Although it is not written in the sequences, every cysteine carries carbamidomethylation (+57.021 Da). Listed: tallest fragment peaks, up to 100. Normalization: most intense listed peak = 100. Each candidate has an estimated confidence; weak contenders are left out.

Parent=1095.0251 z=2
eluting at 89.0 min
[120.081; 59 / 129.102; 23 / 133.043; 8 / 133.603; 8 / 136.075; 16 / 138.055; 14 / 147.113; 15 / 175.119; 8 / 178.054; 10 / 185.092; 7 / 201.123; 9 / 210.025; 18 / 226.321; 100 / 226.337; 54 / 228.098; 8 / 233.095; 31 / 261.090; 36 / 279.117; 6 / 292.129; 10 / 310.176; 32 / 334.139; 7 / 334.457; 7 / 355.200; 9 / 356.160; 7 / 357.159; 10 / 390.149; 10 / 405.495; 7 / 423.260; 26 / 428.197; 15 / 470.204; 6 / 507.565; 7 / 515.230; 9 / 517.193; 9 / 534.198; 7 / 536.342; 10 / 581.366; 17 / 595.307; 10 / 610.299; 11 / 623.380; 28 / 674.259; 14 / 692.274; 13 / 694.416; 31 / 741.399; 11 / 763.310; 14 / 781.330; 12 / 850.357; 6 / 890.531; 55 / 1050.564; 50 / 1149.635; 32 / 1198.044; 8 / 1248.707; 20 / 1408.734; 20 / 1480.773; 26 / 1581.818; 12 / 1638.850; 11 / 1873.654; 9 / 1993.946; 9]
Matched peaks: {"y1": 147.113, "y2": 310.176, "y3": 423.260, "y4": 536.342, "y5": 623.380, "y6": 694.416, "y8": 890.531, "y9": 1050.564, "y10": 1149.635, "y11": 1248.707, "y12": 1408.734, "b2": 261.090, "b8": 781.330, "y1-18": 129.102, "b3-18": 390.149, "b5-18": 534.198, "b7-18": 692.274, "b8-18": 763.310, "a2": 233.095, "internal-SI": 201.123, "internal-MF": 279.117, "internal-FGS": 292.129, "internal-PVAS": 355.200, "internal-VCP": 357.159, "internal-CPVA": 428.197, "internal-PVASIL": 581.366, "F immonium": 120.081, "C(cam) immonium": 133.043, "Y immonium": 136.075}
Putative IDs: {"EMFGSGTACVVCPVASILYK": 0.99}
Calculated mass: 2188.0367 Da
Error: -0.5 ppm
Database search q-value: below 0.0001
Observed mass: 2188.036 Da
Order taken from the database: E1-M2, F3-A8, P13-V14

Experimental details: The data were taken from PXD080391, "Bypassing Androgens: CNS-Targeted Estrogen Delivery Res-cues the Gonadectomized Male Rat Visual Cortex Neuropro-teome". Species sampled: Rattus norvegicus. Sample details: strain: Brown Norway; material: visual cortex. The protease used was trypsin. Tandem mass spectra were obtained on Orbitrap Exploris 480.